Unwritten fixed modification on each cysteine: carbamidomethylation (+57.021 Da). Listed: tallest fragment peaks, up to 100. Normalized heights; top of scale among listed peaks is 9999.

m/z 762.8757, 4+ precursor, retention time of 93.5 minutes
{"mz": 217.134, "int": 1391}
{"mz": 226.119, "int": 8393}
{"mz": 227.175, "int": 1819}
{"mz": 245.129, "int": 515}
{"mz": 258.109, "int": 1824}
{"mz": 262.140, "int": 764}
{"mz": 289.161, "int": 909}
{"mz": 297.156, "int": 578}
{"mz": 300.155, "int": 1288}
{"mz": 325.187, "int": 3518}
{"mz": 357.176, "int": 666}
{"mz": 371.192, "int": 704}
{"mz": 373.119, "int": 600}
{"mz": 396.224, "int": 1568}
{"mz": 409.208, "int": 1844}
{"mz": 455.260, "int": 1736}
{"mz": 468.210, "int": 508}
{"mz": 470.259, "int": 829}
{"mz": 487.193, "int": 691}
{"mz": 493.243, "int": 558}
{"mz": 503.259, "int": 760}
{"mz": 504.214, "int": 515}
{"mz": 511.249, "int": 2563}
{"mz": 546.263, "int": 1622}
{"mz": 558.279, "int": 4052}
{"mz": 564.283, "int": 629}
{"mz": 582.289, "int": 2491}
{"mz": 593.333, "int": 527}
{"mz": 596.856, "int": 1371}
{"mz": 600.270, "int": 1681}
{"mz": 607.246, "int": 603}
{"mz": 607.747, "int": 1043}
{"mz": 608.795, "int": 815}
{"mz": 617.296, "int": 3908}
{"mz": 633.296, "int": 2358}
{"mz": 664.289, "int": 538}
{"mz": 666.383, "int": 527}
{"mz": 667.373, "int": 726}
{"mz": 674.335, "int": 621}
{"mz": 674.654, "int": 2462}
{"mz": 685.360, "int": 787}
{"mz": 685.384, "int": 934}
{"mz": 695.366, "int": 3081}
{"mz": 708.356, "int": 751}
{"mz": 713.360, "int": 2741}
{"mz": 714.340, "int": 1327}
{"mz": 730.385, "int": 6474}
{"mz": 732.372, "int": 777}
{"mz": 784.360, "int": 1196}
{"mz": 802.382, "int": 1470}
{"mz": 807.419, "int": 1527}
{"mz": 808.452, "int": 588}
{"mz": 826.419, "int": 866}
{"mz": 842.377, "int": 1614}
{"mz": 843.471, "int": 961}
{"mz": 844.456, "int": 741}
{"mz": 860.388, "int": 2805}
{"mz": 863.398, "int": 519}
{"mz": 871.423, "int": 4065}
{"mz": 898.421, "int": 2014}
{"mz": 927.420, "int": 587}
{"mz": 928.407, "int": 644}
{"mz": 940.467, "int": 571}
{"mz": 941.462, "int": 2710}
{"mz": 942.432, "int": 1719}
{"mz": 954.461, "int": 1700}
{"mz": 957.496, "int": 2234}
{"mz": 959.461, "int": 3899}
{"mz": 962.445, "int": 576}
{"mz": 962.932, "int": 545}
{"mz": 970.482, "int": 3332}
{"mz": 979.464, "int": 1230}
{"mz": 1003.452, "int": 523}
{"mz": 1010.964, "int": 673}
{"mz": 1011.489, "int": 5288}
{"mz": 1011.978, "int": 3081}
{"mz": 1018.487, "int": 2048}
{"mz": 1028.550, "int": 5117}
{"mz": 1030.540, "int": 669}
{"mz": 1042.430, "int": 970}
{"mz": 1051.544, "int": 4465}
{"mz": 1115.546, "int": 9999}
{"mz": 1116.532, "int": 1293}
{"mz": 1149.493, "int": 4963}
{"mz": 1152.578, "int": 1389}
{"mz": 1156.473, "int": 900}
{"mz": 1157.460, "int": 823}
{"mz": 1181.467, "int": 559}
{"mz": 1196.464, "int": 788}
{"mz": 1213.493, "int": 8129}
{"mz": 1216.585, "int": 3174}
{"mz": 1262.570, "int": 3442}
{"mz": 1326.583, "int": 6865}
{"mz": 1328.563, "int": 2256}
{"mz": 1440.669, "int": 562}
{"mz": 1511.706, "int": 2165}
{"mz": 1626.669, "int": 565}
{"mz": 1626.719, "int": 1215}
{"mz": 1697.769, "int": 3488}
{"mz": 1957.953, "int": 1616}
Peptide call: LLEM[Oxidation]NLLNAPQVADAILGNDM[Oxidation]FSHFDK
Confidence in the match: very high
Other candidates: none found
Chemical formula: C134H210N34O43S2 | Calculated mass: 3047.4732 Da | Error: +0.1 ppm | Explained intensity: 42% | Backbone bonds with an ion: 18 of 26 | Source protein: Clathrin heavy chain (SMACR_05963, A0A8S8ZQY1) | Species: Sordaria macrospora | Precursor neutral mass: 3047.474 Da
What each peak is:
b(2): 227.175
internal-ADA: 258.109
y(2): 262.140
internal-APQ: 297.156
internal-DAI: 300.155
internal-PQV: 325.187
internal-VADA: 357.176
internal-ADAI: 371.192
internal-LNAP: 396.224
y(3): 409.208
internal-NLLN: 455.260
internal-SHFD: 487.193
b(4): 503.259
internal-LEM[Oxidation]N: 504.214
internal-PQVAD: 511.249
y(4): 546.263
internal-PQVADA: 582.289
b(5)-17: 600.270
y(10)^2: 607.246
b(5): 617.296
y(5): 633.296
b(6)-64: 666.383
b(6)-17: 713.360
b(6): 730.385
b(7): 843.471
y(16)^2: 898.421
y(7): 927.420
b(8)-17: 940.467
b(8): 957.496
y(17)^2: 962.445
y(18)^2: 1010.964
b(9): 1028.550
y(8): 1042.430
y(10)-64: 1149.493
y(9): 1156.473
y(10)-17: 1196.464
y(10): 1213.493
y(22)^2: 1216.585
y(11): 1326.583

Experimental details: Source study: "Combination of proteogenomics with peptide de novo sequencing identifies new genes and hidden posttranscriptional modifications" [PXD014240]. The analysed material came from Sordaria macrospora. Recorded for this sample: strain: R19027 (wild type); genotype: wild type; genome: PRJNA391581; material: mycelium; time: 7 days; medium: BMM liquid medium; method: trypsin digestion, pH 8. Protein digestion was performed with trypsin.